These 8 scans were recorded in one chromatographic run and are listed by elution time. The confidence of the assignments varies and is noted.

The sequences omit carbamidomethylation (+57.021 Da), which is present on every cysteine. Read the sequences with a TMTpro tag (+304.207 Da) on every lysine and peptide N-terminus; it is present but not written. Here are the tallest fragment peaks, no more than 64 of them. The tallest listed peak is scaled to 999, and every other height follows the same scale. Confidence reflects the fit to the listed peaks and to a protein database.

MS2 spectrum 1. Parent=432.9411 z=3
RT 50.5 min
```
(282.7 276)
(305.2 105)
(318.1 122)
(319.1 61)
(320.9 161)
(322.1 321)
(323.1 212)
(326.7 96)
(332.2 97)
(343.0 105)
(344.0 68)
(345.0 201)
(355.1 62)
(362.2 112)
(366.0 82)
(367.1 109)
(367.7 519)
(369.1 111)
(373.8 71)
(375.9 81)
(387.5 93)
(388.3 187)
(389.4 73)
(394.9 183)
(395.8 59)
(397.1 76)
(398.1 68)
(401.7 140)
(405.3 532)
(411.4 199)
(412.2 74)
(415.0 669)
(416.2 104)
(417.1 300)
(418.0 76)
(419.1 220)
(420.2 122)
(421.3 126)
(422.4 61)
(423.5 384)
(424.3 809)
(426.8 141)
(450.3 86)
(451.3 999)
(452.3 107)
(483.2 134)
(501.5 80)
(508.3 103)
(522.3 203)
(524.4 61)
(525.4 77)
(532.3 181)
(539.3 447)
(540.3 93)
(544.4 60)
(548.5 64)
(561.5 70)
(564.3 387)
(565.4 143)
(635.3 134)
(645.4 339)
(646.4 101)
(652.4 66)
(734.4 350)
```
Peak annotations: [(411.4, "y3 +HVR"), (539.3, "y4 +Q"), (652.4, "y5 +I"), (326.7, "y5 2+"), (532.3, "b2 +LN"), (645.4, "b3 +L"), (412.2, "y3 iso1"), (540.3, "y4 iso1"), (646.4, "b3 iso1")]
Peptide matches: {"LNLIQHVR": 0.80, "something else": 0.20}

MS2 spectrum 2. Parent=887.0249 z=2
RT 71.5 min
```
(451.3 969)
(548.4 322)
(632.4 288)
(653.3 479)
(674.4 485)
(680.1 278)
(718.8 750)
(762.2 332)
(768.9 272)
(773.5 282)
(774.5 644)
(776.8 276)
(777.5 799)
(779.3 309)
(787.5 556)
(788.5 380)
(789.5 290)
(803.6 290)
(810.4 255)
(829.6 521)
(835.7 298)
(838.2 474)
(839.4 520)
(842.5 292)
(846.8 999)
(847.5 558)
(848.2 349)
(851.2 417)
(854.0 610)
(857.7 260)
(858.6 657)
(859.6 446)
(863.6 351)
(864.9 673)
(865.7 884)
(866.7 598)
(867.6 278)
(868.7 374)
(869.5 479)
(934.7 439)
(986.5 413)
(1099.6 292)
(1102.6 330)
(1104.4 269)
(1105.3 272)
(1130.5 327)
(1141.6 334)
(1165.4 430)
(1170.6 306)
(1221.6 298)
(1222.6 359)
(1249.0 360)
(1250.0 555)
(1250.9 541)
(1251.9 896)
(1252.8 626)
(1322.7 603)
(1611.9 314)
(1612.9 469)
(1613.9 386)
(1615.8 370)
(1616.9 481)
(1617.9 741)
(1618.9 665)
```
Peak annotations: [(451.3, "y1 +K"), (779.3, "y4 +SQL"), (1141.6, "y7 +NFT"), (632.4, "b3 +VID"), (1322.7, "b9"), (674.4, "y3-H2O")]
Peptide matches: {"VIDNFTSQLK": 0.50, "something else": 0.50}

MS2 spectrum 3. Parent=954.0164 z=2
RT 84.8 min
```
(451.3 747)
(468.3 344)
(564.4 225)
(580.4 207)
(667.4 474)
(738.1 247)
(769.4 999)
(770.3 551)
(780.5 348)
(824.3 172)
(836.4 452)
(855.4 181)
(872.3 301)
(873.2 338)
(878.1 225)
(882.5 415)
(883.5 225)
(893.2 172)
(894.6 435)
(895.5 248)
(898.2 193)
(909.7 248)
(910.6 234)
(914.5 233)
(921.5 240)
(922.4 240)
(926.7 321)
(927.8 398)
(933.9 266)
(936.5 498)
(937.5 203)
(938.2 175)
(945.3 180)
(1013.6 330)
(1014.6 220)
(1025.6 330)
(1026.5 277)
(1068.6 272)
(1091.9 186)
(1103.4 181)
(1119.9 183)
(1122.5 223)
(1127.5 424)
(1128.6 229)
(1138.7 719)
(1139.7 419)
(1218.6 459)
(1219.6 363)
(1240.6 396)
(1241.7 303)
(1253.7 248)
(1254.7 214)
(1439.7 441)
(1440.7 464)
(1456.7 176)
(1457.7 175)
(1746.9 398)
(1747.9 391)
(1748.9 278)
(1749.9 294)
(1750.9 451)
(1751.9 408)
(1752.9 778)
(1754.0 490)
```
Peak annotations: [(451.3, "y1 +K"), (580.4, "y2 +E"), (667.4, "y3 +S"), (780.5, "y4 +L"), (894.6, "y5 +N"), (1025.6, "y6 +M"), (1138.7, "y7 +L"), (1253.7, "y8 +D"), (1439.7, "y9 +W"), (468.3, "b1 +Y"), (769.4, "b3 +WD"), (882.5, "b4 +L"), (1013.6, "b5 +M"), (1127.5, "b6 +N"), (1240.6, "b7 +L"), (1456.7, "b9 +SE"), (945.3, "precursor-H2O 2+"), (770.3, "b3 iso1"), (883.5, "b4 iso1"), (895.5, "y5 iso1"), (1014.6, "b5 iso1"), (1128.6, "b6 iso1"), (1139.7, "y7 iso1"), (1241.7, "b7 iso1"), (1254.7, "y8 iso1"), (1440.7, "y9 iso1"), (1457.7, "b9 iso1")]
Peptide matches: {"YWDLMNLSEK": 0.99}
PTMs: only the fixed ones; Monoisotopic mass: 1906.0156 Da; Cleavages seen: 9 of 9; Species: Homo sapiens; Residues whose order the peaks leave open: none

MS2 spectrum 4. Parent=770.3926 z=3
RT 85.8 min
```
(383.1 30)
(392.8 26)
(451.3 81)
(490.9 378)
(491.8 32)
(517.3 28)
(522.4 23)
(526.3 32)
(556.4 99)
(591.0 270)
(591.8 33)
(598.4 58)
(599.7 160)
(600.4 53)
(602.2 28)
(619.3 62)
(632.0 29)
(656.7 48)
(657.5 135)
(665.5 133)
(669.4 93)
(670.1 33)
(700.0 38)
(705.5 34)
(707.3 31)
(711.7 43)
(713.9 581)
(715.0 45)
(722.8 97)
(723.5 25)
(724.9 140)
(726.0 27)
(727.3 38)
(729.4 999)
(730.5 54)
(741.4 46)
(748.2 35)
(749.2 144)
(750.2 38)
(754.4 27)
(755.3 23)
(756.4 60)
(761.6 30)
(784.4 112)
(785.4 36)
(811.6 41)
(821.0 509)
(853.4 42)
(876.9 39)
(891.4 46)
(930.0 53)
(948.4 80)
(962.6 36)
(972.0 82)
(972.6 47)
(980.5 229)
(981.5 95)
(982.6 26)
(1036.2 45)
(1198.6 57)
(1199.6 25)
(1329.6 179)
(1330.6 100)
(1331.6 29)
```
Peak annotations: [(451.3, "y1 +K"), (598.4, "y2 +M(ox)"), (784.4, "y4 +GE"), (392.8, "y4 2+"), (980.5, "y6 +PV"), (490.9, "y6 2+"), (556.4, "y7 2+ +M"), (1198.6, "b7"), (599.7, "b7 2+"), (1329.6, "b8 +M"), (665.5, "b8 2+"), (713.9, "b9 2+ +P"), (930.0, "b13 2+"), (591.0, "b7-H2O 2+"), (754.4, "b10-H2O 2+"), (785.4, "y4 iso1"), (981.5, "y6 iso1"), (1199.6, "b7 iso1"), (1330.6, "b8 iso1")]
Peptide matches: {"VWNMDTFMPVGEM(ox)K": 0.90}
PTMs: oxidation on M13; Monoisotopic mass: 2308.1551 Da; Cleavages seen: 6 of 13; Species: Homo sapiens; Residues whose order the peaks leave open: V1-F7, G11-E12

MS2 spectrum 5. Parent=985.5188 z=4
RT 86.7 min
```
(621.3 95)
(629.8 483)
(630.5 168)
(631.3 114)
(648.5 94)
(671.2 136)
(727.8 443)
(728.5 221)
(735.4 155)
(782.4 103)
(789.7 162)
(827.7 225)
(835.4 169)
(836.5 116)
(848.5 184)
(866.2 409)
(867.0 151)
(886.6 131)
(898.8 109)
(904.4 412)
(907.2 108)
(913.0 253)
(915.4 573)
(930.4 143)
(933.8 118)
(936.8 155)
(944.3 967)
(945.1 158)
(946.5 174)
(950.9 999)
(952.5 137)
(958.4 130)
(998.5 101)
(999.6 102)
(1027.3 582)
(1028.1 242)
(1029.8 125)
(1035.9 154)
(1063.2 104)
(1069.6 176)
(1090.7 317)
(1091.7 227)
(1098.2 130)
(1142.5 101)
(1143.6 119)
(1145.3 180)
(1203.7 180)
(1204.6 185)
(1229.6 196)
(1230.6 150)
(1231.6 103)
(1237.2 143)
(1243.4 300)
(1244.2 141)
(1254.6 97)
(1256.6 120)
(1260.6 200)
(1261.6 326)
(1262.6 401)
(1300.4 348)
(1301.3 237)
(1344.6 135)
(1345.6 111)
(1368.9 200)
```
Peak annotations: [(621.3, "y5"), (835.4, "y7 +TL"), (998.5, "y8 +Y"), (1142.5, "y10 +GS"), (1229.6, "y11 +S"), (1344.6, "y12 +D"), (1027.3, "y18 2+"), (1243.4, "y19 2+ +K"), (1300.4, "y20 2+ +N"), (1368.9, "y21 2+ +H"), (648.5, "b3 +TLE"), (735.4, "b4 +S"), (848.5, "b5 +L"), (1203.7, "b8 +IEL"), (944.3, "b11 2+ +HNK"), (866.2, "b17 3+"), (904.4, "b18 3+ +D"), (727.8, "b14 3+ or b10 2+"), (1090.7, "b7 or b14 2+"), (836.5, "y7 iso1"), (1230.6, "y11 iso1"), (1345.6, "y12 iso1")]
Peptide matches: {"TLESLIELHNKPPVWNDDSGSYTLNFQGR": 0.99}
PTMs: only the fixed ones; Monoisotopic mass: 3938.0460 Da; Cleavages seen: 13 of 28; Species: Homo sapiens; Residues whose order the peaks leave open: T1-E3, I6-L8, P12-D17, G20-S21, T23-L24, N25-R29

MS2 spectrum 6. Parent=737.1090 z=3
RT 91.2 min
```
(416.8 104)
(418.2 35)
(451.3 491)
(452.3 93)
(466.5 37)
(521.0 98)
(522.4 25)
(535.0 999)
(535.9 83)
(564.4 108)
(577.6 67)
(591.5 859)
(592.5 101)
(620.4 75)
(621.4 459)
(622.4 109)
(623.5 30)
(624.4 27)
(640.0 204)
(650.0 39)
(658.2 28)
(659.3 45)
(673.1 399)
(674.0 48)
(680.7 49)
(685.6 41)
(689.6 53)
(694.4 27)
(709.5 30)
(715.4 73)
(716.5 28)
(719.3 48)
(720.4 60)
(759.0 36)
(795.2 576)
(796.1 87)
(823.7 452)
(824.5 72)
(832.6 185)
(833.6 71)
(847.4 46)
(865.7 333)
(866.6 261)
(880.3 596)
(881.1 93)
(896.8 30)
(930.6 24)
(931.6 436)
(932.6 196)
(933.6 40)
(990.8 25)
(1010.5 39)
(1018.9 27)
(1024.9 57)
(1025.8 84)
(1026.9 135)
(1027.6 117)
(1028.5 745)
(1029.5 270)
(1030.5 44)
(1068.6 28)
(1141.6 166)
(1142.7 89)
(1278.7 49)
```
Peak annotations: [(451.3, "y1 +K"), (564.4, "y2 +I"), (621.4, "y3 +G"), (1028.5, "y6 +YED"), (1141.6, "y7 +I"), (1278.7, "y8 +H"), (640.0, "y8 2+"), (689.6, "y9 2+ +V"), (418.2, "b1 +I"), (620.4, "b3 +TT"), (832.6, "b5 +IV"), (416.8, "b5 2+"), (931.6, "b6 +V"), (1068.6, "b7 +H"), (535.0, "b7 2+"), (591.5, "b8 2+ +I"), (673.1, "b9 2+ +Y"), (795.2, "b11 2+ +ED"), (823.7, "b12 2+ +G"), (880.3, "b13 2+ +I"), (847.4, "y5-H2O"), (1010.5, "y6-H2O"), (715.4, "b4-H2O"), (452.3, "y1 iso1"), (622.4, "y3 iso1"), (716.5, "b4-H2O iso1"), (833.6, "b5 iso1"), (932.6, "b6 iso1"), (1029.5, "y6 iso1"), (1142.7, "y7 iso1")]
Peptide matches: {"ITTIVVHIYEDGIK": 0.99}
PTMs: only the fixed ones; Monoisotopic mass: 2208.3015 Da; Cleavages seen: 10 of 13; Species: Homo sapiens; Residues whose order the peaks leave open: I4-V5, E10-D11

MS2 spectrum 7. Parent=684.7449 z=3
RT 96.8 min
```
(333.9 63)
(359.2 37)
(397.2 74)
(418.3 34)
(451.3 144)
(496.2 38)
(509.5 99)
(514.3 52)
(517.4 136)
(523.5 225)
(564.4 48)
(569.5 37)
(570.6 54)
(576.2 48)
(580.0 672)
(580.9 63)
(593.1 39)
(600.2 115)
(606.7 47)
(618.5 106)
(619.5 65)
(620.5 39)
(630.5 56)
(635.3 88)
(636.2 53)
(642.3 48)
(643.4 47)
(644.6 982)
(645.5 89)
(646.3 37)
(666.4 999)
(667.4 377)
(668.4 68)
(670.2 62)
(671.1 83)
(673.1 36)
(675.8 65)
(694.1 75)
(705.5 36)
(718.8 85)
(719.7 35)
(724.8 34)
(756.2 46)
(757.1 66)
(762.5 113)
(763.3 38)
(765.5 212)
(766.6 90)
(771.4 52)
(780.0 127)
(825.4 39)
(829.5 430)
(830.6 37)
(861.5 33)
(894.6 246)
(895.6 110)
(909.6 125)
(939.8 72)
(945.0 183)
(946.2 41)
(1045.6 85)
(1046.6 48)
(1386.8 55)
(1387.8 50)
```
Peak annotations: [(359.2, "y3 +ALR"), (569.5, "y5 +PI"), (666.4, "y6 +P"), (333.9, "y6 2+"), (765.5, "y7 +V"), (894.6, "y8 +E"), (418.3, "b1 +L"), (517.4, "b2 +V"), (618.5, "b3 +T"), (705.5, "b4 +S"), (762.5, "b5 +G"), (1045.6, "b7 +PW"), (523.5, "b7 2+"), (580.0, "b8 2+ +L"), (644.6, "b9 2+ +E"), (1386.8, "b10 +V"), (694.1, "b10 2+"), (939.8, "b15 2+"), (667.4, "y6 iso1"), (763.3, "b5 iso1"), (766.6, "y7 iso1"), (895.6, "y8 iso1"), (1046.6, "b7 iso1"), (1387.8, "b10 iso1")]
Peptide matches: {"LVTSGPWLEVPPIALR": 0.99}
PTMs: only the fixed ones; Monoisotopic mass: 2051.2104 Da; Cleavages seen: 12 of 15; Species: Homo sapiens; Residues whose order the peaks leave open: P6-W7, P12-I13, A14-L15

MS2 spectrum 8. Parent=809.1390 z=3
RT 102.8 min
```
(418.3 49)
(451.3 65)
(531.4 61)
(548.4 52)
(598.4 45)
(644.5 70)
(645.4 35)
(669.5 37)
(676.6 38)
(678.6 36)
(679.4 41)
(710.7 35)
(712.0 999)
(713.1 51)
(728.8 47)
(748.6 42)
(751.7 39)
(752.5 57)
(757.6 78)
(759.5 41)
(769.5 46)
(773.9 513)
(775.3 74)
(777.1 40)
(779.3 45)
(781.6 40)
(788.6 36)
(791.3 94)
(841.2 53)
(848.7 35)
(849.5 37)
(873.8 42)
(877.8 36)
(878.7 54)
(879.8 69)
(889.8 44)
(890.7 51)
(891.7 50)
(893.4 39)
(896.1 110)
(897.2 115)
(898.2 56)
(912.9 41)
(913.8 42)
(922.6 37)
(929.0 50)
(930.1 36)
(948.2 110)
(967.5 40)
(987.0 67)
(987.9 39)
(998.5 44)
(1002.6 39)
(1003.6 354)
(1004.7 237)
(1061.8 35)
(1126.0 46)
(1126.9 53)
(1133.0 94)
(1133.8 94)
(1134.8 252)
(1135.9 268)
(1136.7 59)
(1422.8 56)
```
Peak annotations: [(849.5, "y4"), (1422.8, "y9"), (712.0, "y9 2+"), (769.5, "y10 2+ +D"), (948.2, "y13 2+ +ILM"), (418.3, "b1 +L"), (531.4, "b2 +I"), (644.5, "b3 +I"), (757.6, "b4 +L"), (1003.6, "b6 +MD"), (1061.8, "b13 2+"), (645.4, "b3 iso1")]
Peptide matches: {"LIILMDPFEEALKER": 0.99}
PTMs: only the fixed ones; Monoisotopic mass: 2424.3947 Da; Cleavages seen: 8 of 14; Species: Homo sapiens; Residues whose order the peaks leave open: P7-A11, L12-K13, E14-R15

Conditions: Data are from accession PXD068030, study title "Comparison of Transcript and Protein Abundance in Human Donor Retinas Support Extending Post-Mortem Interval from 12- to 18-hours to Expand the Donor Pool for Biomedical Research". Derived from Homo sapiens. Sample conditions: material: retina (macular punch inferior to fovea); mixed in multiplex: post-mortem interval 12 h and 18 h, 7 donors; fraction: high pH fraction 32% acetonitrile. Digested with trypsin. Setup: Orbitrap Eclipse, CID. Expect fragment mass errors of up to 0.5 m/z.